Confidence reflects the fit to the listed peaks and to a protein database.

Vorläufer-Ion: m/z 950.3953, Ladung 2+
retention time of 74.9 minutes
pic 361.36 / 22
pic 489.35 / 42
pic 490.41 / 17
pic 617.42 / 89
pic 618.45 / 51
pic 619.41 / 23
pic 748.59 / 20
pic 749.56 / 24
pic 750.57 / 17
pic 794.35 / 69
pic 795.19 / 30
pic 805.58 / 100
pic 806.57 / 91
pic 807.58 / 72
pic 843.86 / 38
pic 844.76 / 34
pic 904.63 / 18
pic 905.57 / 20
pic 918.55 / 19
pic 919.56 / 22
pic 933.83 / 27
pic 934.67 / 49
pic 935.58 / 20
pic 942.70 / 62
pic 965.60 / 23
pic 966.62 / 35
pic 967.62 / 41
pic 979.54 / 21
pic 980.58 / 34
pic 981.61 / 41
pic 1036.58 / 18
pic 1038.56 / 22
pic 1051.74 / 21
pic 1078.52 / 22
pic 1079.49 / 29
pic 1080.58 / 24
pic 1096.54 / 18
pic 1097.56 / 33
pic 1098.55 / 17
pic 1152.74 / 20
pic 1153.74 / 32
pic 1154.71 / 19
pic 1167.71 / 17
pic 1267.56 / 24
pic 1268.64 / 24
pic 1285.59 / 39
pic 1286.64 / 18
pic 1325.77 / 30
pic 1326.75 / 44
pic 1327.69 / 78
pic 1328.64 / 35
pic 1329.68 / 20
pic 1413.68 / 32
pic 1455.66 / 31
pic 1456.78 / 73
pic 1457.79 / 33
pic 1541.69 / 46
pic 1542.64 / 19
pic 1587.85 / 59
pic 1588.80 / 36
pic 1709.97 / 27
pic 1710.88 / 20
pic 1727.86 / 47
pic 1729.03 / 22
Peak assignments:
* 361.36 = y3 +SVR
* 489.35 = y4 +Q
* 617.42 = y5 +Q
* 748.59 = y6 +M
* 805.58 = y7 +G
* 965.60 = y8 +C[Carbamidomethyl]
* 1036.58 = y9 +A
* 1325.77 = y11 +C[Propionamide]D
* 749.56 = b6
* 1078.52 = b9-17
* 490.41 = y4 iso1
Possible identities:
1. NTVMEC[Propionamide]DAC[Carbamidomethyl]GMQQSVR (medium)
Measured neutral mass: 1898.776 Da

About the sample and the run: Material from Homo sapiens was analysed. Experimental condition: material: carotid atherosclerotic plaque tissue; clinical group: carotid atherosclerosis; method: SDS-PAGE in-gel tryptic digest, label-free LC-MS/MS; fraction: gel band 5. For digestion, trypsin was used. Note that fragmentation was by CID. Fragments were measured at unit resolution, so match them within 0.5 m/z.